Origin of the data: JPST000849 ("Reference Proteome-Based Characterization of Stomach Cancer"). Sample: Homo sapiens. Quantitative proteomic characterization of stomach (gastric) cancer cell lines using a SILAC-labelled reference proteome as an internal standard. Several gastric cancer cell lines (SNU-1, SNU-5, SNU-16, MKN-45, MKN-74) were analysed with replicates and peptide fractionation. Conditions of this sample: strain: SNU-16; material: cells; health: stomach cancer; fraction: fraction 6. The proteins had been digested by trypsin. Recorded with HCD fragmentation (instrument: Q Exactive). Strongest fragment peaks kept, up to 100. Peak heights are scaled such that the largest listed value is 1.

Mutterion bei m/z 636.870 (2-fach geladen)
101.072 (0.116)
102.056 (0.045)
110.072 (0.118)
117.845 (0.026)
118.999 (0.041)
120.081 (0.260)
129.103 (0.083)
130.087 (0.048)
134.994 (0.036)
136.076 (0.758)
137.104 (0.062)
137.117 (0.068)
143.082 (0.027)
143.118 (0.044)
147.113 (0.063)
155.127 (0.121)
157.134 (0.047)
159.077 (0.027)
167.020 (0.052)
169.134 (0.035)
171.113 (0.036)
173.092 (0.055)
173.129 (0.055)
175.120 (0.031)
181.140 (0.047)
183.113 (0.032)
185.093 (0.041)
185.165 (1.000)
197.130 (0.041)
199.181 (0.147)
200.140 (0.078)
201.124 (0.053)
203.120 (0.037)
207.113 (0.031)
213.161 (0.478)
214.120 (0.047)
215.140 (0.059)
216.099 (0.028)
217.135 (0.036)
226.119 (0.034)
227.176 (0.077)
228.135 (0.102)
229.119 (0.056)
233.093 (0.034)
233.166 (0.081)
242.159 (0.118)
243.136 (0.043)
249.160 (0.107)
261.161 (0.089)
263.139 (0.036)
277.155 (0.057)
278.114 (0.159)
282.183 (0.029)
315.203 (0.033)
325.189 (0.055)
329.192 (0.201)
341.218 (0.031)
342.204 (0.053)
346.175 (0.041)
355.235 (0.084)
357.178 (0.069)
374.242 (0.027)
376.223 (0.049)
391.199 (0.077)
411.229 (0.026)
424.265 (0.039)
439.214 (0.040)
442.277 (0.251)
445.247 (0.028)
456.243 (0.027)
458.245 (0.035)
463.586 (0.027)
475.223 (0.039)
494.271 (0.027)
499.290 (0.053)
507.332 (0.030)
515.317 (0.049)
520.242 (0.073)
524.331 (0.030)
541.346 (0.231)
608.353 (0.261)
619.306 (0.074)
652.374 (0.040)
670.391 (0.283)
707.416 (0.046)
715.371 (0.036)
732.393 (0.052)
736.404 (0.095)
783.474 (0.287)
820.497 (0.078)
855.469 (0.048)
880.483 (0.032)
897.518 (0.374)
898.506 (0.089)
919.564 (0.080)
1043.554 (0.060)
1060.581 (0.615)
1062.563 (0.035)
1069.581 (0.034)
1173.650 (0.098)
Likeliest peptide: VLYNLEVLSSK(+8)
Probability correct: 99%
Lower-ranked matches: nothing close
Share of listed intensity explained: 63% | Protein match: Ubiquitin carboxyl-terminal hydrolase 24 (USP24, Q9UPU5) | Position in protein: 1174-1184 | Precursor neutral mass: 1271.725 Da | Residues whose order the peaks leave open: V1-L2
Peaks accounted for:
102.056,imm E
136.076,imm Y
137.117,y1-H2O
155.127,y1
173.129,internal LS-CO
183.113,internal LS-H2O
185.165,a2
200.140,internal NL-CO
201.124,internal LS
213.161,b2
215.140,internal LE-CO
228.135,internal NL
229.119,internal EV
242.159,y2
243.136,internal LE
249.160,internal LY-CO
277.155,internal LY
278.114,internal YN
329.192,y3
342.204,internal LEV
357.178,internal NLE
376.223,b3
391.199,internal LYN
424.265,y4-H2O
442.277,y4
456.243,internal NLEV
520.242,internal YNLE
541.346,y5
652.374,y6-H2O
670.391,y6
715.371,b6-NH3
732.393,b6
783.474,y7
880.483,y8-NH3
897.518,y8
1043.554,y9-NH3
1060.581,y9